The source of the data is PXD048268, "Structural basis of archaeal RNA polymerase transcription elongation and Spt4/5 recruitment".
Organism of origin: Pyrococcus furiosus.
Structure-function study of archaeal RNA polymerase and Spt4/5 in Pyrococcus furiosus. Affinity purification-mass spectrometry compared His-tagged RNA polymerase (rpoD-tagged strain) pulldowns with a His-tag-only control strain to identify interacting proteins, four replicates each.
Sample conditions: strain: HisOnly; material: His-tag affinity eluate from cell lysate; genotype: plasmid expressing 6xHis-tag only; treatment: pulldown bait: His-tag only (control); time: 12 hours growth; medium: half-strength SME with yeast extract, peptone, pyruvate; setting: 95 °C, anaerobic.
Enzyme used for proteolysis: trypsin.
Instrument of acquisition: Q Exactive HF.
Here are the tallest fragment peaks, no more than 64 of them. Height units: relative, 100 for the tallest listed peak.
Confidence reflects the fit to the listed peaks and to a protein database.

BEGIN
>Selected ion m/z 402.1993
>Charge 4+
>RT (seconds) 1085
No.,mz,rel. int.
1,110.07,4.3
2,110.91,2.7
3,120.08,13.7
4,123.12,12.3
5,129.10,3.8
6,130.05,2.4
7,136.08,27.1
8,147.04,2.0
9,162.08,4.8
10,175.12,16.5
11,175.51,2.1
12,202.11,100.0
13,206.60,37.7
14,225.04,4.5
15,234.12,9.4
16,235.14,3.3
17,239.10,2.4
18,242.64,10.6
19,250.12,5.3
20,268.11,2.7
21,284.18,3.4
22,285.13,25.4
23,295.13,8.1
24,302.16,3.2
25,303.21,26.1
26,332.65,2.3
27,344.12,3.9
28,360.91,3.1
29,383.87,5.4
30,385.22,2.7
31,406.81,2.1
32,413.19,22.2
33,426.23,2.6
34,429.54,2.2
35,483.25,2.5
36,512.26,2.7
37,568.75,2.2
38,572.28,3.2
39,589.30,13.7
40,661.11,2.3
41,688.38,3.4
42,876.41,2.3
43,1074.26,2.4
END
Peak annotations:
ion	m/z
Imm-H	110.07
Imm-F	120.08
Imm-Y	136.08
y1	175.12
b2	285.13
y2	303.21
b3	413.19
y7²⁺	426.23
y8²⁺	483.25
b4	512.26
y5-NH3	572.28
y5	589.30
y6	688.38
Assignment: FHQVENYVNGDKR
Est. probability: 99%
Mods: none
Molecular formula: C70H104N22O22
Calculated monoisotopic mass: 1604.7696 Da
Explained intensity: 39%
Cleavages seen: 9 of 12
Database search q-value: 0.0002
Residues whose order the peaks leave open: F1-H2, N9-D11